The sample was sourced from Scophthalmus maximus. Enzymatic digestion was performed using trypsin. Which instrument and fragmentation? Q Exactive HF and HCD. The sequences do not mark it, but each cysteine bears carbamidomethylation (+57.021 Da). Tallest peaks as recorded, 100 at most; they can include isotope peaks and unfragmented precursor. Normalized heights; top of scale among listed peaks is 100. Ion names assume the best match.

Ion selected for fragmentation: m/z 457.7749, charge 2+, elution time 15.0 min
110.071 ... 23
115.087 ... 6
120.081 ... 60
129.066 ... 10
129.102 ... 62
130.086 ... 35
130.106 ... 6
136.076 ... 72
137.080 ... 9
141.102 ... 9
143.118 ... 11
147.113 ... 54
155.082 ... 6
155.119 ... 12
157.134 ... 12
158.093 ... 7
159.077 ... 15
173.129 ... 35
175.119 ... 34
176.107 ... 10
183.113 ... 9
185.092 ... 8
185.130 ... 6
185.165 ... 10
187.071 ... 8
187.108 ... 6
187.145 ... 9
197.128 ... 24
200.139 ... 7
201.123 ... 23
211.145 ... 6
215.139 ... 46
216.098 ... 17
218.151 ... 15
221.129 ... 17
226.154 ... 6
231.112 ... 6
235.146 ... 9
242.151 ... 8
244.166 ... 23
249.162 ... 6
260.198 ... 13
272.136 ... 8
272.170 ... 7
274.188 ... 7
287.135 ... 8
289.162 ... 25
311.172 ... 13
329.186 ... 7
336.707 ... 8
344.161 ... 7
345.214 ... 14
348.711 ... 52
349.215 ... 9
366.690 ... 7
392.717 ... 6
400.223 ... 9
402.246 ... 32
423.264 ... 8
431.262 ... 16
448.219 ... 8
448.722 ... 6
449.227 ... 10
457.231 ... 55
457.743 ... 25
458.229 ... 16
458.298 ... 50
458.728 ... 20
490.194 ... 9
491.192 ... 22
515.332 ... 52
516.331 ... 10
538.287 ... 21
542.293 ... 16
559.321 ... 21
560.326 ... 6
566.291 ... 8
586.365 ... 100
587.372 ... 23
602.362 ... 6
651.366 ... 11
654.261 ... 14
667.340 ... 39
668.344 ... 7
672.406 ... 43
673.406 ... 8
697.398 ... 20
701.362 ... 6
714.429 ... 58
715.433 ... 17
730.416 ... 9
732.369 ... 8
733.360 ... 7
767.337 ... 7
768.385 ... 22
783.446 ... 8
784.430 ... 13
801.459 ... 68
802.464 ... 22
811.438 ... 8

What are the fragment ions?
mz,ion
175.119,y1
289.162,y2
402.246,y3
515.332,y4
586.365,y5
714.429,y6
801.459,y7
201.123,b2
329.186,b3
400.223,b4
158.093,y1-NH3
272.136,y2-NH3
697.398,y6-NH3
783.446,y7-H2O
784.430,y7-NH3
392.717,y7-NH3^2+
183.113,b2-H2O
311.172,b3-H2O
173.129,a2
287.135,int. SQA
516.331,y4 isotope
587.372,y5 isotope
715.433,y6 isotope
802.464,y7 isotope

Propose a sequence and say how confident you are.
  LSQALINR, very high

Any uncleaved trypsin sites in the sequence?
None.

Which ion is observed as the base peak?
m/z: 586.365 | Ion: y5 | Description: the last 5 residues (ALINR), charge 1+

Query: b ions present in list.
b2, b3 and b4.

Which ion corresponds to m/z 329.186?
m/z 329.186: b3, the first 3 residues (LSQ), charge 1+.